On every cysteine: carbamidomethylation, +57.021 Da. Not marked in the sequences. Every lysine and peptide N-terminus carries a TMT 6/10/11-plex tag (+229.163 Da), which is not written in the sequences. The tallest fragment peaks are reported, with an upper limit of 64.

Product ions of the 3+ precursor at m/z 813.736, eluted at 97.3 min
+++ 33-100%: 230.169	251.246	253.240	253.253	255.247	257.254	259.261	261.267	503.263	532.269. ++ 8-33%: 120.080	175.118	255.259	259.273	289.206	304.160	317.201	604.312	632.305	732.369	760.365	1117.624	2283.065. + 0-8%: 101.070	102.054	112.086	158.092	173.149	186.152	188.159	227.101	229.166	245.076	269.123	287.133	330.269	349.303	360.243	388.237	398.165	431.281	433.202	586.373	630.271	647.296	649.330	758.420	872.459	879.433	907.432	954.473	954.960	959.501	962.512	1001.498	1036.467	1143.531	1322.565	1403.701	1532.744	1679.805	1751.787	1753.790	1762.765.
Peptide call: SADEQFENGDKLDVEER
P(correct): 99%
Could also be: none
Modified residues: only the fixed ones
Elemental formula: C97[13C]8H165N25[15N]2O39
Theoretical neutral mass: 2438.1967 Da
Matched intensity: 40%
Fragment assignments: y1 (175.118), y2 (304.160), y3 (433.202), y4 (532.269), y5 (647.296), b1 (317.201), b2 (388.237), b3 (503.263), b4 (632.305), b5 (760.365), b6 (907.432), b7 (1036.467), b10 (1322.565), b11 (1679.805), b13++ (954.473), y1-NH3 (158.092), y2-NH3 (287.133), y5-NH3 (630.271), a1 (289.206), a2 (360.243), a4 (604.312), a5 (732.369), a6 (879.433), internal-DKL (586.373), Q immonium (101.070), E immonium (102.054), R-NH3 immonium (112.086), F immonium (120.080), intact tag (230.169)

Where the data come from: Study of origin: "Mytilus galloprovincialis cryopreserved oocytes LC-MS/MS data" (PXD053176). Sample source (organism): Mytilus galloprovincialis. The sample: material: oocytes; multiplexed conditions: seawater control, DMSO 1.5 M, ethylene glycol 1.5 M, each cryoprotectant with flash freezing or monitored slow freezing; fraction: 1. The enzyme used for digestion was trypsin. The data come from LTQ Orbitrap Elite.